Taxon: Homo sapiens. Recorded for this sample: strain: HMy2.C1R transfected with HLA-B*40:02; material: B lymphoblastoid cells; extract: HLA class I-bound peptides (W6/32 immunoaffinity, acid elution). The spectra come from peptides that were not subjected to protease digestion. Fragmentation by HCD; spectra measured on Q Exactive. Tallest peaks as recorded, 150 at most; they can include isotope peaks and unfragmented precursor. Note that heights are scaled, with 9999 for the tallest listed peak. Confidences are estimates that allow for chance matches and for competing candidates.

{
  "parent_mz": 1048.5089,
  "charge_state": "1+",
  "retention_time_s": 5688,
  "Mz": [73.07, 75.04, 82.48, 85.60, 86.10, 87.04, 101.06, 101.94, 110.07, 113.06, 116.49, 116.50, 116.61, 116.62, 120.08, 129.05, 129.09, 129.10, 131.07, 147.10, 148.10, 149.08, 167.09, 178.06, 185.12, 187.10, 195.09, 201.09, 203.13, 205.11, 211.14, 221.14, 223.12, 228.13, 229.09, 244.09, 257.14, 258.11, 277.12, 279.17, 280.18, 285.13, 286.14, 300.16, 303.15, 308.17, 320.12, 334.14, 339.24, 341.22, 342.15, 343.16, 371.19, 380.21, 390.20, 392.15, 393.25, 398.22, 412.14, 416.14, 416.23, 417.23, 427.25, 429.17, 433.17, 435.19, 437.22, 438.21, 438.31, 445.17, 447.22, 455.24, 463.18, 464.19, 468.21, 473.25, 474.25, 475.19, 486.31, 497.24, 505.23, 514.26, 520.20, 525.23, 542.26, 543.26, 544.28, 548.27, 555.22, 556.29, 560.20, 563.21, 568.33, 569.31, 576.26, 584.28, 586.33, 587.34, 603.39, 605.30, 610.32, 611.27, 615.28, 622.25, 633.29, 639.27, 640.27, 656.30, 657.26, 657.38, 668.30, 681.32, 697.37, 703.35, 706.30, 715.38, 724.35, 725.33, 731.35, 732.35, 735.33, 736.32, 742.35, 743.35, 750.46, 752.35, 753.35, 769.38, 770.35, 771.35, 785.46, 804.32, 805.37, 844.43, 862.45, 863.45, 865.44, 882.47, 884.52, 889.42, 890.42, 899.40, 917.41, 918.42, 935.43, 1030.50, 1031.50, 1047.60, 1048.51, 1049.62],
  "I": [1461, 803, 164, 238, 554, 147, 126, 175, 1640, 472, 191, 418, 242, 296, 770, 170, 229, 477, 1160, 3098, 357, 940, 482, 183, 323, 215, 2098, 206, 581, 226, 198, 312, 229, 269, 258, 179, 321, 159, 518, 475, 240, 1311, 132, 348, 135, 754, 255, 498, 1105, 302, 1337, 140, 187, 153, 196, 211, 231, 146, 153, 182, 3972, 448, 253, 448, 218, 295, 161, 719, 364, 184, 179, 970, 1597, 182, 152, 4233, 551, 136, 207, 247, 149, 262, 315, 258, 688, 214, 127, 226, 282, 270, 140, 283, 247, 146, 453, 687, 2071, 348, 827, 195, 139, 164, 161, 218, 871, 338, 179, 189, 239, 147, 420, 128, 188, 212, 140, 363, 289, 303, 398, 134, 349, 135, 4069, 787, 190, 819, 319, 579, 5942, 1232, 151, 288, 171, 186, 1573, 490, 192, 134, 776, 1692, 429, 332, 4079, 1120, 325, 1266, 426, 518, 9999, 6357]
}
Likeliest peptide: ADFEIGHFL
P(correct): 99%
Lower-ranked matches: none close
Modified residues: none; Calculated monoisotopic mass: 1047.5025 Da; Precursor mass error: -0.9 ppm; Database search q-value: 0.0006; Protein's organism: Homo sapiens
Labelled peaks: immonium L/I (86.10), immonium H (110.07), immonium F (120.08), internal GH-CO (167.09), internal GH (195.09), internal HF-CO (257.14), internal FE (277.12), y2 (279.17), internal HF (285.13), internal HF M+1 (286.14), internal EIG (300.16), internal IGH (308.17), b3 (334.14), internal GHF (342.15), internal GHF M+1 (343.16), internal FEI (390.20), internal DFE (392.15), y3-H2O (398.22), y3 (416.23), y3 M+1 (417.23), a4 (435.19), internal EIGH (437.22), b4-H2O (445.17), internal FEIG (447.22), y4-H2O (455.24), b4 (463.18), b4 M+1 (464.19), y4 (473.25), y4 M+1 (474.25), internal DFEI (505.23), a5 (548.27), b5 (576.26), y5 (586.33), y5 M+1 (587.34), b6-H2O (615.28), b6 (633.29), y6-H2O (697.37), y6 (715.38), a7 (742.35), a7 M+1 (743.35), b7 (770.35), b7 M+1 (771.35), y7-H2O (844.43), y7 (862.45), y7 M+1 (863.45), a8 (889.42), a8 M+1 (890.42), b8-H2O (899.40), b8 (917.41), b8 M+1 (918.42), parent-H2O (1030.50), parent-H2O M+1 (1031.50), parent (1048.51)